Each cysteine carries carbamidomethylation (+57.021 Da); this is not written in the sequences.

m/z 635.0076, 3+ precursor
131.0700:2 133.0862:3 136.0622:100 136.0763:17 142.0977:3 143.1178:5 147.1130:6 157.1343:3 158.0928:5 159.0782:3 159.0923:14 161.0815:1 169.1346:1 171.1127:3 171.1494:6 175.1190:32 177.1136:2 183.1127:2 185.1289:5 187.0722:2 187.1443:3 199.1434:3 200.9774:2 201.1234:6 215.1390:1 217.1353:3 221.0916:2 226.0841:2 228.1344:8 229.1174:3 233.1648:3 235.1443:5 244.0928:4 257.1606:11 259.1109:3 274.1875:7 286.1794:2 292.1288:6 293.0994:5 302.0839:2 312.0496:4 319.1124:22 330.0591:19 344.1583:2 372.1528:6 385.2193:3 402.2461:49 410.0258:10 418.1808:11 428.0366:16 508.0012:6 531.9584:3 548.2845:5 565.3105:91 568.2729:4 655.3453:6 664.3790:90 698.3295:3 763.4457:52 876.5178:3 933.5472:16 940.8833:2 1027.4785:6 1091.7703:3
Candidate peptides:
  LAVQNEWEGLVVYGAVR 0.99
PTMs: none; Precursor error: +0.5 ppm; Intensity explained: 64%; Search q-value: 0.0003; Observed mass: 1902.001 Da
Matched peaks: 175.1190 y1 | 274.1875 y2 | 402.2461 y4 | 565.3105 y5 | 664.3790 y6 | 763.4457 y7 | 933.5472 y9 | 185.1289 b2 | 655.3453 b6 | 1027.4785 b9 | 158.0928 y1-NH3 | 257.1606 y2-NH3 | 385.2193 y4-NH3 | 548.2845 y5-NH3 | 157.1343 a2 | 143.1178 internal AV-CO | 159.0782 internal EG-CO | 171.1127 internal AV | 171.1494 internal VV-CO | 187.0722 internal EG | 199.1434 internal VV | 221.0916 internal YG | 226.0841 internal NE-H2O | 228.1344 internal VQ | 244.0928 internal NE | 292.1288 internal YGA | 372.1528 internal QNE | 136.0763 imm Y | 159.0923 imm W

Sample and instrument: Protein digestion was performed with trypsin.